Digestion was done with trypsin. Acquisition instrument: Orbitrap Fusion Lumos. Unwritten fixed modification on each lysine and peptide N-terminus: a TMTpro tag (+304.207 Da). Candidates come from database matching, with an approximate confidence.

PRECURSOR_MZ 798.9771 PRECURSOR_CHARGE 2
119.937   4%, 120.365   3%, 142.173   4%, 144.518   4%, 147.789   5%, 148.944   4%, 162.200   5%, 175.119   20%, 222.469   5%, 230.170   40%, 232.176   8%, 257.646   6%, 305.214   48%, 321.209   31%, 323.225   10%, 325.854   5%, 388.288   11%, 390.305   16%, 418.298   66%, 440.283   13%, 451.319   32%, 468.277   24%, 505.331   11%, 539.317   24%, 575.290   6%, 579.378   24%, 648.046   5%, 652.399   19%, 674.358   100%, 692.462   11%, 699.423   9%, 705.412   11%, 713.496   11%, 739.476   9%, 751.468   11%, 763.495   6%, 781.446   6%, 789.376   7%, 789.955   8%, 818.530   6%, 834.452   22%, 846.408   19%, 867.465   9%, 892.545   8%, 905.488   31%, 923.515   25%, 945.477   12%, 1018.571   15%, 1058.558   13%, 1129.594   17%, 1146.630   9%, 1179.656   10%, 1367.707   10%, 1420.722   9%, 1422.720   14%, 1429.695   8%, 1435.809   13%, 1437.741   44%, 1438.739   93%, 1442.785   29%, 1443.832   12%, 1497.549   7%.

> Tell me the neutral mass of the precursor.
1595.940 Da [(m/z − 1.00728) × 2].

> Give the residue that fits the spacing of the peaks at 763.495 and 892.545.
Gap of 129.050 observed, consistent with residue mass 129.043 for glutamate (E).

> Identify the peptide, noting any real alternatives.
LSAEEAIQK
Match probability: 0.99

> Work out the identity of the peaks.
mz,ion
451.319,y1 +K
579.378,y2 +Q
692.462,y3 +I
763.495,y4 +A
892.545,y5 +E
1179.656,y8 +SAE
418.298,b1 +L
505.331,b2 +S
705.412,b4 +AE
834.452,b5 +E
905.488,b6 +A
1018.571,b7 +I
1146.630,b8 +Q
1129.594,b8-NH3
390.305,a1
305.214,intact tag

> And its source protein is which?
Neurobeachin like 1 (Nbeal1, E9PYP2), residues 2279 to 2287.

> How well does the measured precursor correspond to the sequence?
Theoretical m/z 798.9763; mass error +1.1 ppm.